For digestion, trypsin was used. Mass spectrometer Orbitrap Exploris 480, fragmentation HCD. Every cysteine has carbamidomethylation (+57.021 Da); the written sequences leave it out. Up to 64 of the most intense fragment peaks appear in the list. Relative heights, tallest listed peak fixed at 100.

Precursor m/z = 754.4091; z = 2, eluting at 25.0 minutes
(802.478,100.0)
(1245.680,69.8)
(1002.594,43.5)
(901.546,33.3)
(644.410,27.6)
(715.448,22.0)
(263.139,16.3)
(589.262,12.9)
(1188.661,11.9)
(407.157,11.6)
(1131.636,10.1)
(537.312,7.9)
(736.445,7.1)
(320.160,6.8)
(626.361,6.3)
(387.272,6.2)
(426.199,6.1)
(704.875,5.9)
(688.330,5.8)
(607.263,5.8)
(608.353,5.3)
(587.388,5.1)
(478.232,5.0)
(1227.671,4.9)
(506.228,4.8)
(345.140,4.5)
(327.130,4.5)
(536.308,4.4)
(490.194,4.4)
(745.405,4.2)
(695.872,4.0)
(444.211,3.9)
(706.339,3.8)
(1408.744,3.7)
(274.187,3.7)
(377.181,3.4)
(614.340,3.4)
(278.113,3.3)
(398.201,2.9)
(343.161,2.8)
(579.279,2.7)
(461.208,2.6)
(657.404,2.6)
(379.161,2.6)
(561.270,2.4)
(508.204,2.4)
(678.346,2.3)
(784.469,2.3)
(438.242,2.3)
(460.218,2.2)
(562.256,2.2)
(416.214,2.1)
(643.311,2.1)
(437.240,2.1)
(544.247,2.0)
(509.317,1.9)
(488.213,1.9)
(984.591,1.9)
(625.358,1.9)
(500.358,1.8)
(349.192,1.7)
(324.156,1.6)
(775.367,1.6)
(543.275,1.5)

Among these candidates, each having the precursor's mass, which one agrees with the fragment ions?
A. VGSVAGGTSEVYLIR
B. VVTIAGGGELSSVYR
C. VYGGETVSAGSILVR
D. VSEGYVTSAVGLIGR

Which one? C, VYGGETVSAGSILVR. Count of matched b and y ions: 2 for A, 2 for B, 19 for C and 2 for D.

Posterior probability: 0.99
What each peak is: 263.14 b2 | 274.19 y2 | 278.11 int(YGG) | 320.16 b3 | 345.14 int(GGET) | 377.18 b4 | 387.27 y3 | 407.16 int(YGGE) | 478.23 a5 | 488.21 b5-H2O | 500.36 y4 | 506.23 b5 | 587.39 y5 | 589.26 b6-H2O | 614.34 y13-H2O^2+ | 644.41 y6 | 678.35 a7 | 688.33 b7-H2O | 695.87 y14-H2O^2+ | 704.88 y14^2+ | 706.34 b7 | 715.45 y7 | 745.41 prec-H2O^2+ | 775.37 b8-H2O | 784.47 y8-H2O | 802.48 y8 | 901.55 y9 | 984.59 y10-H2O | 1002.59 y10 | 1131.64 y11 | 1188.66 y12 | 1227.67 y13-H2O | 1245.68 y13 | 1408.74 y14